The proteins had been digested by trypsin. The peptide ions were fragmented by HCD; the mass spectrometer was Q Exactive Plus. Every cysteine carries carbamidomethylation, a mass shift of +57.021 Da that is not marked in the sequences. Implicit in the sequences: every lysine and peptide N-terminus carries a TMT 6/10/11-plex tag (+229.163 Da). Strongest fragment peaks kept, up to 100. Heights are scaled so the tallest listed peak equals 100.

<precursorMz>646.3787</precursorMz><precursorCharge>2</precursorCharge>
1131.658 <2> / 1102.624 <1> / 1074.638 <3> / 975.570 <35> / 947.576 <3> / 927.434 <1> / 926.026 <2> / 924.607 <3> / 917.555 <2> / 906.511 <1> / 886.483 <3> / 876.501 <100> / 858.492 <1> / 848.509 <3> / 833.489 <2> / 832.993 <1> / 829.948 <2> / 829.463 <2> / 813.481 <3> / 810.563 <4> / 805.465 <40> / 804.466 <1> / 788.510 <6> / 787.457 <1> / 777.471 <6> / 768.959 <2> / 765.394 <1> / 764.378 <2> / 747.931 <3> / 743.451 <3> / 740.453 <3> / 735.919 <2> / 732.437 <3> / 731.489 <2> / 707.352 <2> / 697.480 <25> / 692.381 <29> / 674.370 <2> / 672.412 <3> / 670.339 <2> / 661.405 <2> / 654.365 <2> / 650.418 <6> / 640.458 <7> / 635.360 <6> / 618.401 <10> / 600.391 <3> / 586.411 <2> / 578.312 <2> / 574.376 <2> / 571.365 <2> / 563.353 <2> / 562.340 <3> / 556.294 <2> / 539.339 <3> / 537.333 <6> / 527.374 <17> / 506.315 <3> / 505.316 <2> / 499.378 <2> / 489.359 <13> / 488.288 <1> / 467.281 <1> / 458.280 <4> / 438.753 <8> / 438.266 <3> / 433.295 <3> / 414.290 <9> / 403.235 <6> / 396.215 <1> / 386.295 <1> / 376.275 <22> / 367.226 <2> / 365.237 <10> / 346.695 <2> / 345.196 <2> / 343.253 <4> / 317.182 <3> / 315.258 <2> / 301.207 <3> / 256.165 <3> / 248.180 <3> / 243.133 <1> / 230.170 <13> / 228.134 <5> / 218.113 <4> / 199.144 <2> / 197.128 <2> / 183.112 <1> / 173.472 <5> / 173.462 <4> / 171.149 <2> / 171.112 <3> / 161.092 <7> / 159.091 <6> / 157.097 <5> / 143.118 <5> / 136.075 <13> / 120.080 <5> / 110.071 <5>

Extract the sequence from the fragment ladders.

The precursor, m/z 646.3787 with charge state 2+, has neutral mass 1290.743 Da.

The y ions, taken from the C-terminus, build up from water plus a proton (19.018):
y2 161.092: +142.074 = a mass that would fit A + A
y3 218.113: +57.021 = G
y4 317.182: +99.069 = V
Step from the last y ion to MH+: 974.57 = a gap, left open

b series, read from the N-terminus, starting from a proton (1.007):
b1 343.253: +342.246 = L/I with the terminal +229.16
b2 506.315: +163.062 = Y
b3 635.360: +129.045 = E
b4 692.381: +57.021 = G
b5 805.465: +113.084 = L/I
b6 876.501: +71.036 = A
b7 975.570: +99.069 = V
b8 1074.638: +99.068 = V
b9 1131.658: +57.020 = G
Taking water and the last b ion from MH+ leaves 142.08 = a mass that would fit A + A

Result: LYEGLAVVG[142.074 Da], incomplete where a mass is shown. Mass does not tell L from I, so L stands for either.

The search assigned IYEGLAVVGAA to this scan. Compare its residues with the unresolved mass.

The gap of 142.074 is AA, calculated 142.074.
Its calculated mass is 1290.739 Da, and the precursor gives 1290.743.

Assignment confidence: 0.90
What each peak is: 136.075 (Y immonium), 143.118 (internal-GL-CO), 157.097 (internal-VG), 161.092 (y2), 171.112 (internal-GL), 171.149 (internal-VV-CO), 199.144 (internal-VV), 218.113 (y3), 228.134 (internal-VGA), 230.170 (tag ion), 256.165 (internal-VVG), 315.258 (a1), 317.182 (y4), 343.253 (b1), 506.315 (b2), 635.360 (b3), 674.370 (b4-H2O), 692.381 (b4), 777.471 (a5), 787.457 (b5-H2O), 805.465 (b5), 848.509 (a6), 858.492 (b6-H2O), 876.501 (b6), 947.576 (a7), 975.570 (b7), 1074.638 (b8), 1131.658 (b9)
Likely interfering peptide: DILTAYWQQTIHHLENDQHDYK/5 at m/z 646.13, with 376.275 (y1), 458.280 (b2), 539.339 (y2), 571.365 (b3), 654.365 (y3), 672.412 (b4), 743.451 (b5), 906.511 (b6)